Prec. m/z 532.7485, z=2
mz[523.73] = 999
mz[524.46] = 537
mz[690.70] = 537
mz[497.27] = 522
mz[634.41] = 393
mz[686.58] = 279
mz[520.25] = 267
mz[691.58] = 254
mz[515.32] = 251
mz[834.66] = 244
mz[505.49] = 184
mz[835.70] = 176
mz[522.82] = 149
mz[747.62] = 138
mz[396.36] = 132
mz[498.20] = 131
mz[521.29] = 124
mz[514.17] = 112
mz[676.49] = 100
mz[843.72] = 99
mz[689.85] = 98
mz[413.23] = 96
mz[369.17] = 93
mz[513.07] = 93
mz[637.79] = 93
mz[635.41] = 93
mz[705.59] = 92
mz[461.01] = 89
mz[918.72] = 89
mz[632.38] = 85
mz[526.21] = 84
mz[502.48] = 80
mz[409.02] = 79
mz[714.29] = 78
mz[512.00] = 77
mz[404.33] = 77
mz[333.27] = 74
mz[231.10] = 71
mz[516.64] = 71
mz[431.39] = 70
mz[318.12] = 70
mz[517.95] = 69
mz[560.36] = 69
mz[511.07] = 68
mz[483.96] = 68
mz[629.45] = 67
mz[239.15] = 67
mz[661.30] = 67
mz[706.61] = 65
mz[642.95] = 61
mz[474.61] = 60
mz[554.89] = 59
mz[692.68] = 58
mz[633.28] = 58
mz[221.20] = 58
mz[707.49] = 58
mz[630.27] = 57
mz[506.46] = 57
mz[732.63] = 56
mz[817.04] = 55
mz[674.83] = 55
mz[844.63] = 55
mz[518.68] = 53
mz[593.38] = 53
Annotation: y2 +WK = 333.27, y3 +A = 404.33, y4 +T = 505.49, y5 +E = 634.41, y6 +L = 747.62, y7 +S = 834.66, b2 +DD = 231.10, b4 +SL = 431.39, b5 +E = 560.36, b6 +T = 661.30, b7 +A = 732.63, b8 +W = 918.72, b4-18 = 413.23, p-18(2+) = 523.73, y4+i = 506.46, y5+i = 635.41
Interpretation: DDSLETAWK
Assignment confidence: 99%
Alternative assignments: none in contention
Modified residues: none
Chemical formula: C46H69N11O18
Calculated monoisotopic mass: 1063.4822 Da
Intensity explained: 32%
Bonds covered: 7 of 8
Precursor neutral mass: 1063.482 Da
Residues the ladder does not order: none

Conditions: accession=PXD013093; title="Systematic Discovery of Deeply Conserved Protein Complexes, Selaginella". The sample originates from Selaginella moellendorffii. Recorded for this sample: run type: fraction series; material: green tissue; extract: native protein extract, size exclusion chromatography; fraction: SEC fraction 06. Digested with trypsin. Instrument of acquisition: Orbitrap Fusion Lumos. MS2 resolution: low (0.5 m/z tolerance).